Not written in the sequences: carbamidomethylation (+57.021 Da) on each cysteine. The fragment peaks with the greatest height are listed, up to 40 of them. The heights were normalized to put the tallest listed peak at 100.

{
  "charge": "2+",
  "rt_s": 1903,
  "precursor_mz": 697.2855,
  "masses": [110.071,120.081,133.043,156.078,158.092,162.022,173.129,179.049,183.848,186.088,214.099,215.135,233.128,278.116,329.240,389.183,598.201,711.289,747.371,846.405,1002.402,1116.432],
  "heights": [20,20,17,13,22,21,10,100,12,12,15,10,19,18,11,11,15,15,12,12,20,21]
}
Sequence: NACDHLSGFNVC 99%
Chemical formula: C56H84N18O20S2
Calculated mass: 1392.5551 Da
Precursor mass error: +1.0 ppm
Explained intensity: 66%
From protein: Splicing factor 3B subunit 6 (SF3B6, Q9Y3B4)
Residues: 72-83
Species: Homo sapiens
Neutral mass: 1392.556 Da
Residues whose order the peaks leave open: N1-A2, C3-H5, S7-F9
Fragment annotation:
110.071: imm H
120.081: imm F
133.043: imm C(cam)
158.092: a2
179.049: y1
186.088: b2
278.116: y2
598.201: b5
711.289: b6
1002.402: b9
1116.432: b10

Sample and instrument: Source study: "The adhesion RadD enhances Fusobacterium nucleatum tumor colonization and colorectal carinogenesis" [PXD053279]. Species sampled: Homo sapiens. Proteins were cut into peptides with trypsin. Acquired on Q Exactive HF with HCD.